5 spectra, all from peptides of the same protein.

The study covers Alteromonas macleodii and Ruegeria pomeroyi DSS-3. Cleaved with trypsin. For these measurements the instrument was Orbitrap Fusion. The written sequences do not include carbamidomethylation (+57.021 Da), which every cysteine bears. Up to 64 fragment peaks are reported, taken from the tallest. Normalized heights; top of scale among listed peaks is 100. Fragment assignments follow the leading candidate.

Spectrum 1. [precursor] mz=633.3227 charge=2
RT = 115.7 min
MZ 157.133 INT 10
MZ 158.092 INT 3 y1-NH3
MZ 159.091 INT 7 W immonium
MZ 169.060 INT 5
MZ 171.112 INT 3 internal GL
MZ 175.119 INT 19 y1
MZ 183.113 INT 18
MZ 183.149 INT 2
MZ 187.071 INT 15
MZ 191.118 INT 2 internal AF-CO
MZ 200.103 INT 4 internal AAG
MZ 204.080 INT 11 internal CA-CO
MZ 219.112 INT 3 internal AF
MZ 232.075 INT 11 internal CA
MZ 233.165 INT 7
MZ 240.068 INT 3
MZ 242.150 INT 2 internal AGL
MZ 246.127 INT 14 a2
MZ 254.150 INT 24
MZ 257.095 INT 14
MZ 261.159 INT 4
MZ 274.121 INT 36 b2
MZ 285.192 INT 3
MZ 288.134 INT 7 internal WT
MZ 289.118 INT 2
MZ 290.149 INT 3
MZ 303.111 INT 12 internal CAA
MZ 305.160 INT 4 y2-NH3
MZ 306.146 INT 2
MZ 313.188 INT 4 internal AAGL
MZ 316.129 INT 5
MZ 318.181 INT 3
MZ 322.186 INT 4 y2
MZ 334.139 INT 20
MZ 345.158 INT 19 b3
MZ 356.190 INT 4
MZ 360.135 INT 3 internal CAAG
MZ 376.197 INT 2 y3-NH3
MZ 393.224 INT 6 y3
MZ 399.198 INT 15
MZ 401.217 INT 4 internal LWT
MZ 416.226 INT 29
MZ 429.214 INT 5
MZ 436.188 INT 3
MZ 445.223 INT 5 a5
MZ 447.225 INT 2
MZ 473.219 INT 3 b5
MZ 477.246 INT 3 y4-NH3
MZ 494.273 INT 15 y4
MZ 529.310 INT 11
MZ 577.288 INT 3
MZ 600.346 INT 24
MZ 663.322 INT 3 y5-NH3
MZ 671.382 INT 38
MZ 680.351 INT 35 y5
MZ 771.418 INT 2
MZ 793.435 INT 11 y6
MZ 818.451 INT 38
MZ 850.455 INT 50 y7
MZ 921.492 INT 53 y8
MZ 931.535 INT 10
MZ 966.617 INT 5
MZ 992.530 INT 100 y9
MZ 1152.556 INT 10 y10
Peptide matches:
1. LCAAGLWTAFR	probable, 90%
Likely also present: EGFLFAALPGSR (2+, m/z 632.83): b2 187.071, b3 334.139, y4 416.226, b4 447.225, y5 529.310, y6 600.346, y7 671.382, y8 818.451, y9 931.535

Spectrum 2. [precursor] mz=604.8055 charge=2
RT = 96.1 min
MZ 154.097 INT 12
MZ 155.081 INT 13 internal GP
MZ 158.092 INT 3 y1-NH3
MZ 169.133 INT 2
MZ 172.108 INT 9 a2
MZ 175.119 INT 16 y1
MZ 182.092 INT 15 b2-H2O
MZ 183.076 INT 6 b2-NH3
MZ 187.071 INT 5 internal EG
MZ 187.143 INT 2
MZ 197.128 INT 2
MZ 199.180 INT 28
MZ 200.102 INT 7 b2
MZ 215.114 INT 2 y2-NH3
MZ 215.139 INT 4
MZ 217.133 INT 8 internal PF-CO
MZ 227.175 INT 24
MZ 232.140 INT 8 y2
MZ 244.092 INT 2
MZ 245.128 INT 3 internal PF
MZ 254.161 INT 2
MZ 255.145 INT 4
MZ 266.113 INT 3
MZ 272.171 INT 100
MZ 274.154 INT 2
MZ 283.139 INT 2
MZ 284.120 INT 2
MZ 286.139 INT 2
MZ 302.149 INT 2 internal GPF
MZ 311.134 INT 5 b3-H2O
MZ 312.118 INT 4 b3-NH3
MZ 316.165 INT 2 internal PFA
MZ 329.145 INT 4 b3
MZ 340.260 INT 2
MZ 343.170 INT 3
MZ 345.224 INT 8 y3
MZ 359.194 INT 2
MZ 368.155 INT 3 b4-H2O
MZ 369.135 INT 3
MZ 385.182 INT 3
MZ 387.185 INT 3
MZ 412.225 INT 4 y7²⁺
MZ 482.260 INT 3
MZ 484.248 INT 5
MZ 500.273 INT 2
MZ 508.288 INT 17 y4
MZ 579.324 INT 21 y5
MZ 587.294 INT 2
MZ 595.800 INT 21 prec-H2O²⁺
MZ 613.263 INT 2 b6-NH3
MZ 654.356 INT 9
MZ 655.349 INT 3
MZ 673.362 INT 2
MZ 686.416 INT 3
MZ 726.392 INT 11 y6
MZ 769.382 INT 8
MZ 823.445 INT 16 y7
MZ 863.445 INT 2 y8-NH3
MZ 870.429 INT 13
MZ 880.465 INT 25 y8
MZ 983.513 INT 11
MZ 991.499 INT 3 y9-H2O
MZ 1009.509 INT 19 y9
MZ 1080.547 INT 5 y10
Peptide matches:
1. QAEGPFAYLGR	secure, 99%
Likely also present: LLLTDGLPDPR (2+, m/z 605.34): b2 227.175, y2 272.171, b3 340.260, y4 484.248, y6 654.356, y7 769.382, y8 870.429, y9 983.513

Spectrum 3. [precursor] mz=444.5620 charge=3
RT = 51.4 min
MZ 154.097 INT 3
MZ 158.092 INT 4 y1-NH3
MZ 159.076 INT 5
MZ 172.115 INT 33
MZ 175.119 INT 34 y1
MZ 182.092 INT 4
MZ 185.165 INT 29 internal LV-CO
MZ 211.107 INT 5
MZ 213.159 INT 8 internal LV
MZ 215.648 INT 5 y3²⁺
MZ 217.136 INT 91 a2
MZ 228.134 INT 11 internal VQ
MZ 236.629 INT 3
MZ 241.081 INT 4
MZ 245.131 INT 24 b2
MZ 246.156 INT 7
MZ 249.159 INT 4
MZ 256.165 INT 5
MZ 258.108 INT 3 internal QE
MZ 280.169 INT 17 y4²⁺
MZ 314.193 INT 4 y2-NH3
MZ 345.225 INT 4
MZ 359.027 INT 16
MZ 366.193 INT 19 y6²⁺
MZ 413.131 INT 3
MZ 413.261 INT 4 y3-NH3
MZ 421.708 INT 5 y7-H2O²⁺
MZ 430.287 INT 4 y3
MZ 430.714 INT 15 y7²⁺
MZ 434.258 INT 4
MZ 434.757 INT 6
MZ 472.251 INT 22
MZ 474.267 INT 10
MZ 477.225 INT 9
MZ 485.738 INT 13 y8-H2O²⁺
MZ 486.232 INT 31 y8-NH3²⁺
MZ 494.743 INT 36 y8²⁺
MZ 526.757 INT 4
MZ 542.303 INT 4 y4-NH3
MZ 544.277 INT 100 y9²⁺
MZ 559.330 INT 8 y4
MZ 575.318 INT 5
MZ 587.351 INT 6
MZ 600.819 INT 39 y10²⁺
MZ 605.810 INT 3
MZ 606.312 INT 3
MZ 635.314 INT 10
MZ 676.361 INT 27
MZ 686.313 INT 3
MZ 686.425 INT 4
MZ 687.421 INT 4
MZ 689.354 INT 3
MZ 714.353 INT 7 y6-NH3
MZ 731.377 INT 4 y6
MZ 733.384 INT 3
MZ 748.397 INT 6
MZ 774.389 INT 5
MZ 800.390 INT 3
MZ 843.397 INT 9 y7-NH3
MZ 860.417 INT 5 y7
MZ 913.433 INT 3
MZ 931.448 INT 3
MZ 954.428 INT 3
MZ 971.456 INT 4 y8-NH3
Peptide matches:
1. MLVQEGDEVRR	secure, 99%

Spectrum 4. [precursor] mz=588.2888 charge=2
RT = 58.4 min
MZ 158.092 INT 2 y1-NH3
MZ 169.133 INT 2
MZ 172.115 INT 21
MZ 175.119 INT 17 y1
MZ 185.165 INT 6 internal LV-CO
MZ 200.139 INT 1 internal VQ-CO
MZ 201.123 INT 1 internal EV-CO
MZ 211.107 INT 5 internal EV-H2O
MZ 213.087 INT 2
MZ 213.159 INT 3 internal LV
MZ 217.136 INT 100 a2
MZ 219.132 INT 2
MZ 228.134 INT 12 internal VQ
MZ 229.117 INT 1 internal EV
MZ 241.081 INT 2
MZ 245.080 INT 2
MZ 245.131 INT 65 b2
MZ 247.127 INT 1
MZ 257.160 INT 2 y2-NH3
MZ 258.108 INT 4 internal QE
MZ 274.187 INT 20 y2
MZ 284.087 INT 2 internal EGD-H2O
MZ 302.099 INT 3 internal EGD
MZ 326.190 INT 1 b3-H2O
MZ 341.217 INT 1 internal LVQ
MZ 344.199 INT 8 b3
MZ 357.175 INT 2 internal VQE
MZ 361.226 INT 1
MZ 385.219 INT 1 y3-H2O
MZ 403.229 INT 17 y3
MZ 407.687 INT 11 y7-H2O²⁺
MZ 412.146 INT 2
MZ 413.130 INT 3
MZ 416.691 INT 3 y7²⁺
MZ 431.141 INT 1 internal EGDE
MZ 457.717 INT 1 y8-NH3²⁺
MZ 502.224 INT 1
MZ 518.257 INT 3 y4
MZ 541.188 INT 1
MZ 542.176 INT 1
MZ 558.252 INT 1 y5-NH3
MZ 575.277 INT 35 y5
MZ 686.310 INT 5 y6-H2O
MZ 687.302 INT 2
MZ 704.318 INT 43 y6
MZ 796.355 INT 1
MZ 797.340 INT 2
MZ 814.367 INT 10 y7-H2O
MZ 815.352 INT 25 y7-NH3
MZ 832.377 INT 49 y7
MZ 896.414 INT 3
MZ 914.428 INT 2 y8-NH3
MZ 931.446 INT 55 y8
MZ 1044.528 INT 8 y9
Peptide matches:
1. MLVQEGDEVR	secure, 99%

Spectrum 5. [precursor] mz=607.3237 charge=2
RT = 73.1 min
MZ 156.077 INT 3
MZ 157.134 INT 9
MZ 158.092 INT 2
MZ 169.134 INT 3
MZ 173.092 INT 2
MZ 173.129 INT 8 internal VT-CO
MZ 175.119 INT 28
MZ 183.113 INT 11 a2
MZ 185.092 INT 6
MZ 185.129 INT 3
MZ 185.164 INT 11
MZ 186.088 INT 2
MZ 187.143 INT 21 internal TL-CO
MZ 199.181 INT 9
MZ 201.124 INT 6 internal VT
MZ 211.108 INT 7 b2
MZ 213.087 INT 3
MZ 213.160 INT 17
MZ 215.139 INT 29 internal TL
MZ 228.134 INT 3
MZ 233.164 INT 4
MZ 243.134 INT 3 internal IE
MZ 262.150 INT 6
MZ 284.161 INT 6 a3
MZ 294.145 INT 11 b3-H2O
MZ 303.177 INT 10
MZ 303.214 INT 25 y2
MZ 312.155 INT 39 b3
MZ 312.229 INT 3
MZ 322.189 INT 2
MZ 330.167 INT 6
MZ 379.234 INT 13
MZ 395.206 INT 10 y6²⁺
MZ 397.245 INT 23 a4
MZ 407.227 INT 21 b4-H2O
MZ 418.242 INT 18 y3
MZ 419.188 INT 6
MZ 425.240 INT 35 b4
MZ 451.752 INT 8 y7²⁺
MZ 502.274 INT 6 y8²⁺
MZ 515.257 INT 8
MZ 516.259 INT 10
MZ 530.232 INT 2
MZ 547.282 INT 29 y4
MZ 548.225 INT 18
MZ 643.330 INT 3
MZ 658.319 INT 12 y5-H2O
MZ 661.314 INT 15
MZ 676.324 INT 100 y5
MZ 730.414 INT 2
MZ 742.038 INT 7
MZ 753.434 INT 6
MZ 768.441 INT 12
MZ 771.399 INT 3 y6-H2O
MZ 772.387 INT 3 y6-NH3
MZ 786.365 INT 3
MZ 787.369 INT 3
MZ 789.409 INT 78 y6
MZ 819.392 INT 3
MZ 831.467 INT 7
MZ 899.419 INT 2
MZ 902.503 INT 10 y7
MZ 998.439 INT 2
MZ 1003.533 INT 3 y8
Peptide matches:
1. (pyro)-QVTLIEEDRK	secure, 99%

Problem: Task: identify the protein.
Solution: Na(+)-translocating NADH-quinone reductase subunit A (nqrA, Q5LLJ1, Ruegeria pomeroyi).

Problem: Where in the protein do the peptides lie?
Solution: MLVQEGDEVR (45-54), MLVQEGDEVRR (45-55), LCAAGLWTAFR (122-132), QAEGPFAYLGR (310-320), QVTLIEEDRK (324-333).

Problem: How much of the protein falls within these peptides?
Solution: That is 43 of 447 residues, so 10%.